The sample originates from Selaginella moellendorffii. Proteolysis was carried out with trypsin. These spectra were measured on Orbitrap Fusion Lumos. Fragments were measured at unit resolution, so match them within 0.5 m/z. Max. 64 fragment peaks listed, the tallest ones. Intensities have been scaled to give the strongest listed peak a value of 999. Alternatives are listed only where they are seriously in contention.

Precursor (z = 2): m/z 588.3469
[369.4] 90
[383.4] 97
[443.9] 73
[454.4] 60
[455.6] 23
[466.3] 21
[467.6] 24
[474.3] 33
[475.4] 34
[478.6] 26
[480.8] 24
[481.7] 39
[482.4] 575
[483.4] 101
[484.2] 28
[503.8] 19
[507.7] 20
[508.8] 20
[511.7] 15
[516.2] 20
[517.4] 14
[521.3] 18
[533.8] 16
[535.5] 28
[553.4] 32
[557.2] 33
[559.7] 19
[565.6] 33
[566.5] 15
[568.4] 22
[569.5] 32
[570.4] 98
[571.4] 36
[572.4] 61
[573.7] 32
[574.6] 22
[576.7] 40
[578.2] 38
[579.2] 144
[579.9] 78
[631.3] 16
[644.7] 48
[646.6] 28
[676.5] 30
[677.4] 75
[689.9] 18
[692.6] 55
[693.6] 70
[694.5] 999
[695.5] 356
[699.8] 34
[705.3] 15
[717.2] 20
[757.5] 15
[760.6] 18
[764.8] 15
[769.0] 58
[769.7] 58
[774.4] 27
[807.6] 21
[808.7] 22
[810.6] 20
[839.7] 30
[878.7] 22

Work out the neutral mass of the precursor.
1174.679 Da, obtained as 2 × (m/z − 1.00728).

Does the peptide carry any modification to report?
No, none to report.

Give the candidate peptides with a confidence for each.
1. VVVAIPIFNGF | 0.95

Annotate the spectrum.
694.5 (y6+), 807.6 (y7+), 878.7 (y8+), 369.4 (b4+), 482.4 (b5+), 692.6 (b7+), 839.7 (b8+), 466.3 (y4-H2O+), 677.4 (y6-NH3+), 579.2 (parent-H2O++), 483.4 (b5+ 13C), 695.5 (y6+ 13C)

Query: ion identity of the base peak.
m/z 694.5 is due to y6+, that is, the last 6 residues (PIFNGF), charge 1+.